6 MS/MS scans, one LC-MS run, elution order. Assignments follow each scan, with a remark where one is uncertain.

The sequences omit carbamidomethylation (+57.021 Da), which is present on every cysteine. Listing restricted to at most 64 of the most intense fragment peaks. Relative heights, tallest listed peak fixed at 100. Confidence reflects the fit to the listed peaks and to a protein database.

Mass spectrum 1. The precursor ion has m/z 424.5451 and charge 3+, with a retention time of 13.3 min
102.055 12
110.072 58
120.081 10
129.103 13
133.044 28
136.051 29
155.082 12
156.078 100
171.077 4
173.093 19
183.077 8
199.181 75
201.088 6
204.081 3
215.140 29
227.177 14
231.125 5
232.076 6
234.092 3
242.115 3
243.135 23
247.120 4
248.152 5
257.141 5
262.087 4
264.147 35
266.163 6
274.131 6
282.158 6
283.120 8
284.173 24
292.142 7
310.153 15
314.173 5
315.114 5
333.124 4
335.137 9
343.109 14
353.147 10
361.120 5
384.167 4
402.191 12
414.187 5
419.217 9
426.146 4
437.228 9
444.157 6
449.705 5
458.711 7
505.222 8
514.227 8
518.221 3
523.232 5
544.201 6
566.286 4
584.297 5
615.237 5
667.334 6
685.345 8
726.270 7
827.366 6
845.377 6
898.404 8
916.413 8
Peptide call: LLEACTFH[Oxidation]KH, 0.90
Precursor error: +0.5 ppm
Bonds covered: 8 of 9
Stretches of unproven order: none
Explained peaks: 156.08 is y1, 199.18 is a2, 110.07 is immonium H, 215.14 is LE-CO internal, 133.04 is immonium C(cam), 284.17 is y2, 243.14 is LE internal, 173.09 is EA-CO internal, 227.18 is b2, 343.11 is EAC-H2O internal, 102.06 is immonium E, 120.08 is immonium F, 437.23 is y3, 419.22 is y3-H2O, 183.08 is EA-H2O internal, 685.35 is y5, 514.23 is y8-H2O++, 898.40 is y7-H2O, 916.41 is y7, 458.71 is y7++, 282.16 is H[Oxidation]K internal, 232.08 is AC internal, 201.09 is EA internal, 667.33 is y5-H2O, 266.16 is y2-H2O, 827.37 is y6-H2O, 845.38 is y6, 414.19 is y6-H2O++, 361.12 is EAC internal, 523.23 is y8++, 449.71 is y7-H2O++, 584.30 is y4, 314.17 is LEA internal, 315.11 is ACT-H2O internal, 566.29 is y4-H2O, 262.09 is CT internal, 333.12 is ACT internal, 234.09 is CT-CO internal, 204.08 is AC-CO internal

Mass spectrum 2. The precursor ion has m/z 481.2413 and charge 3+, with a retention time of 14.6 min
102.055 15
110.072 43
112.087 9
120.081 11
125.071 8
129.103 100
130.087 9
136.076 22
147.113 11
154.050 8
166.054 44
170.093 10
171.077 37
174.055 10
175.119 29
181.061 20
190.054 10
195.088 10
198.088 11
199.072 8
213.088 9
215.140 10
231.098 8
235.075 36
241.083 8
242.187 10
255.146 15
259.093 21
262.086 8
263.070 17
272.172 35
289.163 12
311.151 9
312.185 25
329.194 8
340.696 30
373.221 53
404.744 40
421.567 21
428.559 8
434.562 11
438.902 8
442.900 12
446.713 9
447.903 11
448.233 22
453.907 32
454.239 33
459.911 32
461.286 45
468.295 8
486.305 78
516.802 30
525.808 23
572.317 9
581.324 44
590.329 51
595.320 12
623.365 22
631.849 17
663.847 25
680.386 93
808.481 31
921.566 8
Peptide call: N[Deamidated]M[Oxidation]EELKGHLTPR, 0.99
Precursor error: -0.7 ppm
Bonds covered: 11 of 11
Stretches of unproven order: none
Explained peaks: 680.39 is y6, 486.31 is y4, 373.22 is y3, 590.33 is y10++, 461.29 is y8++, 581.32 is y10-H2O++, 110.07 is immonium H, 404.74 is y7++, 235.08 is a2, 272.17 is y2, 459.91 is precursor-CH4SO+++, 808.48 is y7, 340.70 is y6++, 516.80 is y9-H2O++, 175.12 is y1, 312.19 is y5++, 663.85 is y11++, 525.81 is y9++, 623.37 is y5, 259.09 is EE internal, 631.85 is y11-CH4SO++, 263.07 is b2, 255.15 is y2-NH3, 102.06 is immonium E, 442.90 is y11+++, 195.09 is GH internal, 215.14 is LT internal, 242.19 is LK internal, 112.09 is immonium R-NH3, 921.57 is y8, 199.07 is b2-CH4SO, 468.30 is y4-H2O, 231.10 is EE-CO internal, 241.08 is EE-H2O internal

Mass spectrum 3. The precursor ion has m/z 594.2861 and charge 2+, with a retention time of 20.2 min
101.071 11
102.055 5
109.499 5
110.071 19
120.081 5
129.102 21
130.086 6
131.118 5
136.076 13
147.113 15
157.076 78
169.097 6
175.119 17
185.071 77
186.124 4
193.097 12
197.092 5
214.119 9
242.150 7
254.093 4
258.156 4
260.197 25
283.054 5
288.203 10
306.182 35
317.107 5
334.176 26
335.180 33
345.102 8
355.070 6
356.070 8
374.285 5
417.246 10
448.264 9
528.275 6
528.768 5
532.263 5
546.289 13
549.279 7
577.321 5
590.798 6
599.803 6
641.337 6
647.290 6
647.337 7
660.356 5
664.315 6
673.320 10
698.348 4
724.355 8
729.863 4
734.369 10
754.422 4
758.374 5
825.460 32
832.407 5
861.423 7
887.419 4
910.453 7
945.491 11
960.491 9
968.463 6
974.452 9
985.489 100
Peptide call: VNSFM[Dioxidation]STLEK, 0.40 / anything else, 0.60
Explained peaks: 129.10 is y1-H2O, 147.11 is y1, 214.12 is b2, 974.45 is y8, 130.09 is y1-NH3, 102.06 is immonium E, 577.32 is y5, 120.08 is immonium F, 197.09 is b2-NH3, 186.12 is a2, 887.42 is y7

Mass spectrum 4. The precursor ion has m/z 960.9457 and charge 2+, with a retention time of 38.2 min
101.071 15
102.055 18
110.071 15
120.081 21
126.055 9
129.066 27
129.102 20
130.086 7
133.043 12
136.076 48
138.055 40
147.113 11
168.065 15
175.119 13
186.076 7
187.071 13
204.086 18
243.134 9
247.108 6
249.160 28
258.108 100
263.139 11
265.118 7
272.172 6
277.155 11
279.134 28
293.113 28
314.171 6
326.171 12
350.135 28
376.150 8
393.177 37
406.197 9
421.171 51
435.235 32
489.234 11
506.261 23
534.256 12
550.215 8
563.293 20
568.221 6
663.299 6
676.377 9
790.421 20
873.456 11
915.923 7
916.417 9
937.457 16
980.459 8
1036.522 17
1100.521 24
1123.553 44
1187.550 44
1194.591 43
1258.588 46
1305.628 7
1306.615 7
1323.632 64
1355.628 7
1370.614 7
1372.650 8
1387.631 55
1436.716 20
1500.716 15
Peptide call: AGEYIEASYM[Oxidation]NLQRPY, 0.99
Precursor error: +2.3 ppm
Bonds covered: 13 of 15
Stretches of unproven order: A1-G2, P15-Y16
Explained peaks: 258.11 is b3, 1323.63 is y11-CH4SO, 1387.63 is y11, 421.17 is b4, 136.08 is immonium Y, 1258.59 is y10, 1187.55 is y9, 1123.55 is y9-CH4SO, 1194.59 is y10-CH4SO, 393.18 is a4, 435.24 is y3, 249.16 is YI-CO internal, 279.13 is y2, 293.11 is EY internal, 350.14 is GEY internal, 129.07 is b2, 1100.52 is y8, 506.26 is a5, 563.29 is y4, 790.42 is y6, 1436.72 is y12-CH4SO, 102.06 is immonium E, 1036.52 is y8-CH4SO, 937.46 is y7, 1500.72 is y12, 101.07 is a2, 187.07 is GE internal, 534.26 is b5, 277.16 is YI internal, 873.46 is y7-CH4SO, 406.20 is EYI internal, 676.38 is y5, 916.42 is y15-H2O++, 243.13 is IE internal, 265.12 is EY-CO internal, 1370.61 is y11-NH3, 663.30 is b6, 314.17 is IEA internal

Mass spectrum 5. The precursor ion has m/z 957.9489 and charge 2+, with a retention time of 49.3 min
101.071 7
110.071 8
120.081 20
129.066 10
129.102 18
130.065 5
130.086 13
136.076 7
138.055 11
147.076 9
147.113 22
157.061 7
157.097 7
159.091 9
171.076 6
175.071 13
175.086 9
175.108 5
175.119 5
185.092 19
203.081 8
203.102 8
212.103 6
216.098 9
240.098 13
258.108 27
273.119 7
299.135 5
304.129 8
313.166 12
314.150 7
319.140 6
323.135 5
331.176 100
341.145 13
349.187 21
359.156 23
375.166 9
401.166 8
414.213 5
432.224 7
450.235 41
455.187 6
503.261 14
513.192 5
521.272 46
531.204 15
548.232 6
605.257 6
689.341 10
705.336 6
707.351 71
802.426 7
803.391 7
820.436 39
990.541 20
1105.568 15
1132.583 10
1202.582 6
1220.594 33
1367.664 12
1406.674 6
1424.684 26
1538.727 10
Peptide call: SSTTNGFDDGIIWATW[Oxidation]K, 0.90
Precursor error: +1.9 ppm
Bonds covered: 13 of 16
Stretches of unproven order: G10-I11
Explained peaks: 331.18 is y2-H2O, 707.35 is y5, 521.27 is y4, 450.24 is y3, 820.44 is y6, 1220.59 is y10, 258.11 is b3-H2O, 1424.68 is y12, 359.16 is b4-H2O, 147.11 is y1, 349.19 is y2, 120.08 is immonium F, 990.54 is y8, 185.09 is TT-H2O internal, 129.10 is y1-H2O, 531.20 is b6-NH3, 1105.57 is y9, 503.26 is y4-H2O, 130.09 is y1-NH3, 175.07 is b2, 1367.66 is y11, 1538.73 is y13, 689.34 is y5-H2O, 147.08 is a2, 159.09 is immonium W, 216.10 is TN internal, 375.17 is ATW[Oxidation] internal, 304.13 is TW[Oxidation] internal, 401.17 is DDGI internal, 203.10 is TT internal, 432.22 is y3-H2O, 273.12 is TNG internal, 802.43 is y6-H2O, 157.06 is b2-H2O, 1202.58 is y10-H2O, 548.23 is b6, 1406.67 is y12-H2O, 319.14 is NGF internal, 175.11 is TT-CO internal

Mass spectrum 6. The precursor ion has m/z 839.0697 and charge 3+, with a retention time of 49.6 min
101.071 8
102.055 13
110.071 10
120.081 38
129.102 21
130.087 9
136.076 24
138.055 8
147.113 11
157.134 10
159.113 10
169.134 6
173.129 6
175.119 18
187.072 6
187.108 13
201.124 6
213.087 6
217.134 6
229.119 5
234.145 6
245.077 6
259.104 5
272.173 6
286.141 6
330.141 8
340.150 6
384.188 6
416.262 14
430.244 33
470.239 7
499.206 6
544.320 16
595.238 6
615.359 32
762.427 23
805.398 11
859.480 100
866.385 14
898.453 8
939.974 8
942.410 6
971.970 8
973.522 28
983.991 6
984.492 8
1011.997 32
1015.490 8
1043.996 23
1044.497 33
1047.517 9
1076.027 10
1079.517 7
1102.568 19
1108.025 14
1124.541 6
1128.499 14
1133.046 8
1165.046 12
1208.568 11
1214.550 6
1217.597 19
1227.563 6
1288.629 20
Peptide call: none found

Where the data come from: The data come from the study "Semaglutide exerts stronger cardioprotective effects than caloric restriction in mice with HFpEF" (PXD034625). Sample from Mus musculus. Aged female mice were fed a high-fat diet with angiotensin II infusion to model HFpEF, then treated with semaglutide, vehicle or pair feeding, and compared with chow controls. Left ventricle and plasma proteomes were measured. Sample details: material: blood plasma. Enzyme: trypsin. Fragment ions were generated by HCD.